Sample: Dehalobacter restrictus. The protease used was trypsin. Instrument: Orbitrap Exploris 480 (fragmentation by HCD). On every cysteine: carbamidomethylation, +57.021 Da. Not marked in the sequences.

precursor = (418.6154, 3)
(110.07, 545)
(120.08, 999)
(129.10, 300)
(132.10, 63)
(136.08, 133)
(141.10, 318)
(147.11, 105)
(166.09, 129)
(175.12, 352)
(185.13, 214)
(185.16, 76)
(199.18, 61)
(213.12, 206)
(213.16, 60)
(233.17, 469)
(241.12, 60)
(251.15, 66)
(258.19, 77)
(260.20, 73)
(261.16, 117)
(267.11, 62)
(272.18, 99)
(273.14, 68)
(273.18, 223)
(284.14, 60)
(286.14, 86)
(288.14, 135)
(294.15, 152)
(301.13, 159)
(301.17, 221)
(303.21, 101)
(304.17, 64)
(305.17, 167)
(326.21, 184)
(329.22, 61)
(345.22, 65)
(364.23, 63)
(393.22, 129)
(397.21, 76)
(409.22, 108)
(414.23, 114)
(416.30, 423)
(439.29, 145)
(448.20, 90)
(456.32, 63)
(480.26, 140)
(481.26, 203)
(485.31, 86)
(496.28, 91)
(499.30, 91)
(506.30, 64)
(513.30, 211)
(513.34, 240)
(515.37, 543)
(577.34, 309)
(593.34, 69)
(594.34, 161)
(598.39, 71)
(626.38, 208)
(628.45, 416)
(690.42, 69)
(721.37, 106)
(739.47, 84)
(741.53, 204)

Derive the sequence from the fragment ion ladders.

Precursor m/z 418.6154 at 3+ works out to 1252.824 Da neutral mass.

Start at 19.018 (water plus a proton) and follow the y series from the C-terminus:
y1 175.12: +156.10 = R
y2 303.21: +128.09 = K
y3 416.30: +113.09 = L/I
y4 515.37: +99.07 = V
y5 628.45: +113.08 = L/I
y6 741.53: +113.08 = L/I
MH+ exceeds the last y ion by 512.30, corresponding to a stretch of undetermined residues

Reading from the N-terminal end, the b series starts at a proton (1.007):
b 414.23: +413.22 = a stretch of undetermined residues
b 513.30: +99.07 = V
b 626.38: +113.08 = L/I
b 739.47: +113.09 = L/I

Together the steps give [413.22 Da]VLLVLKR, with each open stretch written as its mass. L stands for leucine or isoleucine, which have the same mass.

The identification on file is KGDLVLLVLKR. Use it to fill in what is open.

The gap of 413.22 is KGDL, calculated 413.227.
The whole peptide comes to 1252.823 Da, against 1252.824 measured.

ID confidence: almost certain, 99%
Identified fragments:
  175.12 y1
  258.19 y4^2
  286.14 internal GDL
  303.21 y2
  397.21 b4-NH3
  414.23 b4
  416.30 y3
  485.31 a5
  496.28 b5-NH3
  513.30 b5
  515.37 y4
  598.39 a6
  626.38 b6
  628.45 y5
  739.47 b7
  741.53 y6